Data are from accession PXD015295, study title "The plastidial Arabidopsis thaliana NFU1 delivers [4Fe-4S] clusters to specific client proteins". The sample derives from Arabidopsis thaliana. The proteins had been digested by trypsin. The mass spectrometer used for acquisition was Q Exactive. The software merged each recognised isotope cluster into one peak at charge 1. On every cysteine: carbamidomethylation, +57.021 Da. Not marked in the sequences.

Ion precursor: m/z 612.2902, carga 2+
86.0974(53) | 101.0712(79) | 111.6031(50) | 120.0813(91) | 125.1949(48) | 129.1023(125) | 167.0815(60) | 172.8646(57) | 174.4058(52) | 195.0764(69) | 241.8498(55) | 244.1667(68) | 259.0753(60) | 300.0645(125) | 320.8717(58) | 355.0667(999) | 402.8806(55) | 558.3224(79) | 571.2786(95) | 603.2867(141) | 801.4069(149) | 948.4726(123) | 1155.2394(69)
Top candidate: QM[Oxidation]FGGEVQSPK
Certainty: 90%
Mass error: +0.5 ppm; Explained intensity: 33%; Bonds covered: 4 of 10; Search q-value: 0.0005; Precursor neutral mass: 1222.566 Da
Peak annotations:
86.0974(53) [?] | 101.0712(79) [a1] | 111.6031(50) [?] | 120.0813(91) [imm F] | 125.1949(48) [?] | 129.1023(125) [y1-18] | 167.0815(60) [?] | 172.8646(57) [?] | 174.4058(52) [?] | 195.0764(69) [?] | 241.8498(55) [?] | 244.1667(68) [y2] | 259.0753(60) [b2-17] | 300.0645(125) [?] | 320.8717(58) [?] | 355.0667(999) [?] | 402.8806(55) [?] | 558.3224(79) [y5] | 571.2786(95) [?] | 603.2867(141) [precursor-18^2+] | 801.4069(149) [y8] | 948.4726(123) [y9] | 1155.2394(69) [?]